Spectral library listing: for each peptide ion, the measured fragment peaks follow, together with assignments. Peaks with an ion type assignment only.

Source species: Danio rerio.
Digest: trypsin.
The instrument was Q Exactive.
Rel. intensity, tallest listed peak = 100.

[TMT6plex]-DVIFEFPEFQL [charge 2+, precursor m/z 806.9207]
ion 120.081: 100 "imm(F)"; ion 199.109: 16 "internal-PE-CO";
ion 227.103: 28 "internal-PE"; ion 230.170: 25 "tag ion";
ion 345.196: 26 "b1"; ion 444.266: 33 "b2";
ion 557.352: 49 "b3"; ion 704.414: 27 "b4";
ion 833.460: 75 "b5"
How sure: confident

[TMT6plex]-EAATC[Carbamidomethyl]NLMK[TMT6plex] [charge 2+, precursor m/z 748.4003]
ion 230.170: 100 "tag ion"; ion 331.218: 20 "a1";
ion 359.213: 28 "b1"; ion 376.276: 34 "y1";
ion 402.256: 9 "a2"; ion 430.250: 20 "b2";
ion 473.294: 3 "a3"; ion 501.288: 15 "b3";
ion 507.316: 16 "y2"; ion 602.335: 10 "b4";
ion 734.441: 3 "y4"; ion 848.415: 3 "a6";
ion 876.408: 18 "b6"; ion 961.499: 3 "a7";
ion 989.489: 7 "b7"; ion 1120.530: 3 "b8"
How sure: confident

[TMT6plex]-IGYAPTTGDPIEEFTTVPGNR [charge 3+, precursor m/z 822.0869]
ion 120.081: 11 "imm(F)"; ion 175.119: 34 "y1";
ion 183.149: 38 "internal-PI-CO"; ion 211.144: 17 "internal-PI";
ion 230.171: 26 "tag ion"; ion 259.092: 6 "internal-EE";
ion 343.255: 9 "b1"; ion 400.276: 11 "b2";
ion 426.209: 30 "y4-NH3"; ion 443.236: 100 "y4";
ion 472.204: 9 "internal-PTTGD"; ion 535.346: 8 "a3";
ion 542.304: 21 "y5"; ion 563.339: 48 "b3";
ion 606.379: 8 "a4"; ion 634.376: 93 "b4";
ion 643.354: 22 "y6"; ion 744.399: 21 "y7";
ion 832.476: 11 "b6"; ion 891.466: 18 "y8";
ion 1020.510: 7 "y9"; ion 1087.565: 7 "b9-H2O";
ion 1105.573: 60 "b9"; ion 1149.560: 21 "y10"
How sure: confident

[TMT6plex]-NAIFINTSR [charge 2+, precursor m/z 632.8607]
ion 120.081: 12 "imm(F)"; ion 175.119: 25 "y1";
ion 230.170: 100 "tag ion"; ion 344.214: 12 "b1";
ion 415.252: 36 "b2"; ion 528.335: 42 "b3";
ion 675.400: 49 "b4"
How sure: confident